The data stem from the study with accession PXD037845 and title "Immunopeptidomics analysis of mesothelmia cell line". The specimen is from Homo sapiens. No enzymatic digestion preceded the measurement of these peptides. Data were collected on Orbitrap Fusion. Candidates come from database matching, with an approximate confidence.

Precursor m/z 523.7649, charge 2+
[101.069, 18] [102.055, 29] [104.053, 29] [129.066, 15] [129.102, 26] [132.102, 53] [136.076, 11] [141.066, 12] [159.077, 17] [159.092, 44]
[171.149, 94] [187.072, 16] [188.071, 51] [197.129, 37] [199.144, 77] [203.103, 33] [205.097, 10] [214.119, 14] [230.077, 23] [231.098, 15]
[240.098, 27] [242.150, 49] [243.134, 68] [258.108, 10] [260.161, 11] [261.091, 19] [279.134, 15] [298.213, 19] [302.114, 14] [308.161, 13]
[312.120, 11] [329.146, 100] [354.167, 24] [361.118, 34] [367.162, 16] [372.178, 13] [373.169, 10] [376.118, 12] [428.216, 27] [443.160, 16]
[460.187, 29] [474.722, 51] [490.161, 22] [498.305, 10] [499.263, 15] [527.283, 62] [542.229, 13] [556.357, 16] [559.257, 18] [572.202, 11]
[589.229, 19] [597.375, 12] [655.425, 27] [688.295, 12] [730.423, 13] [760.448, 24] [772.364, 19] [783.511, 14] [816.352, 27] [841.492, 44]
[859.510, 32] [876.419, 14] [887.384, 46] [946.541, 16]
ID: VVVNDMEQL
Est. probability: 0.99
Also possible: none
PTMs: none | Formula: C44H75N11O16S | Monoisotopic mass: 1045.5114 Da | Mass error: +3.7 ppm | Bonds covered: 5 of 8 | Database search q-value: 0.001 | From protein: Protein unc-13 homolog D (UNC13D, Q70J99) | Residues: 700-708 | Protein's organism: Homo sapiens | Order not shown by the fragments: N4-D5, M6-E7
Peak identities:
[101.069, 18](?) [102.055, 29](imm E) [104.053, 29](imm M) [129.066, 15](?) [129.102, 26](?) [132.102, 53](y1) [136.076, 11](?) [141.066, 12](?) [159.077, 17](?) [159.092, 44](?)
[171.149, 94](a2) [187.072, 16](?) [188.071, 51](?) [197.129, 37](?) [199.144, 77](b2) [203.103, 33](?) [205.097, 10](?) [214.119, 14](?) [230.077, 23](?) [231.098, 15](?)
[240.098, 27](?) [242.150, 49](y2-H2O) [243.134, 68](y2-NH3) [258.108, 10](?) [260.161, 11](y2) [261.091, 19](?) [279.134, 15](?) [298.213, 19](b3) [302.114, 14](?) [308.161, 13](?)
[312.120, 11](?) [329.146, 100](VND internal) [354.167, 24](?) [361.118, 34](NDM internal) [367.162, 16](?) [372.178, 13](y3-NH3) [373.169, 10](?) [376.118, 12](DME internal) [428.216, 27](VVND internal) [443.160, 16](?)
[460.187, 29](VNDM internal) [474.722, 51](?) [490.161, 22](NDME internal) [498.305, 10](?) [499.263, 15](?) [527.283, 62](b5) [542.229, 13](?) [556.357, 16](?) [559.257, 18](?) [572.202, 11](?)
[589.229, 19](?) [597.375, 12](?) [655.425, 27](?) [688.295, 12](?) [730.423, 13](?) [760.448, 24](?) [772.364, 19](?) [783.511, 14](?) [816.352, 27](?) [841.492, 44](?)
[859.510, 32](?) [876.419, 14](?) [887.384, 46](?) [946.541, 16](?)